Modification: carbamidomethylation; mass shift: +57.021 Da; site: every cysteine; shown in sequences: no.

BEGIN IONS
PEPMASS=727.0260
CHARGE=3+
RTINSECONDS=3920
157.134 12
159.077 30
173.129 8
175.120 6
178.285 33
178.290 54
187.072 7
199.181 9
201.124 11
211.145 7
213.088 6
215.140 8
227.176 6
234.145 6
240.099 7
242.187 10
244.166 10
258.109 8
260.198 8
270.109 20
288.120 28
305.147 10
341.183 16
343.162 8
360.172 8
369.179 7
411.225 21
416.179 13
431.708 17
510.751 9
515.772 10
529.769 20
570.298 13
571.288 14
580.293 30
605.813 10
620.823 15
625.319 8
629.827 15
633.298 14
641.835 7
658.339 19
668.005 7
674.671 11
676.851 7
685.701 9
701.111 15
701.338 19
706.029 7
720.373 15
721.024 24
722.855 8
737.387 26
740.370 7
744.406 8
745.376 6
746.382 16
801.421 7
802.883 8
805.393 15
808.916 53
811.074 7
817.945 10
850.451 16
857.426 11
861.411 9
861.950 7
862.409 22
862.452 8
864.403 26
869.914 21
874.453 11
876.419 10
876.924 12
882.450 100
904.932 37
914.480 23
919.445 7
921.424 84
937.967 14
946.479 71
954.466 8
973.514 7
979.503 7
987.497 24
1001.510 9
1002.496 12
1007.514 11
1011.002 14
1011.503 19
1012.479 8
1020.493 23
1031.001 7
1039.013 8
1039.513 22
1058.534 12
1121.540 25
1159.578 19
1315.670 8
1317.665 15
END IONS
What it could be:
- TGEQFE[+14.0157]RPVTVGYMYM[+15.9949]LK - 0.80
- TGEQFER[+14.0157]PVTVGYMYM[+15.9949]LK - 0.10
Localization is not certain.
Neutral mass: 2178.056 Da
Assignments for the leading candidate: y2 (260.198) | y4 (570.298) | y5 (701.338) | y6 (864.403) | y7 (921.424) | y8 (1020.493) | y8++ (510.751) | y9 (1121.540) | y11 (1317.665) | y12++ (737.387) | y13++ (808.916) | y14++ (882.450) | y15++ (946.479) | y16++ (1011.002) | y17++ (1039.513) | b2 (159.077) | b3 (288.120) | b4 (416.179) | b7 (862.409) | b7++ (431.708) | b9 (1058.534) | b9++ (529.769) | b10 (1159.578) | b10++ (580.293) | b11++ (629.827) | b12 (1315.670) | b12++ (658.339) | b14++ (805.393) | y2-H2O (242.187) | y7-CH4SO (857.426) | y14-CH4SO++ (850.451) | y15-CH4SO++ (914.480) | y15-NH3++ (937.967) | y16-NH3++ (1002.496) | y17-CH4SO++ (1007.514) | y17-NH3++ (1031.001) | b3-H2O (270.109) | b10-H2O++ (571.288) | b11-H2O++ (620.823) | p-H2O+++ (721.024) | internal VT-CO (173.129) | internal GE (187.072) | internal VT (201.124) | internal EQ-H2O (240.099) | internal EQ (258.109) | y16++ 13C (1011.503)

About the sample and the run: Derived from Escherichia coli. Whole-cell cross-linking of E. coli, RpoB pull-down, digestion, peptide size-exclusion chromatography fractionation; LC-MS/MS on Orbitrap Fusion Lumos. Recorded for this sample: fraction: peptide SEC fraction 8. Digestion of the proteins employed trypsin. MS/MS on Orbitrap Fusion Lumos, fragmentation by HCD.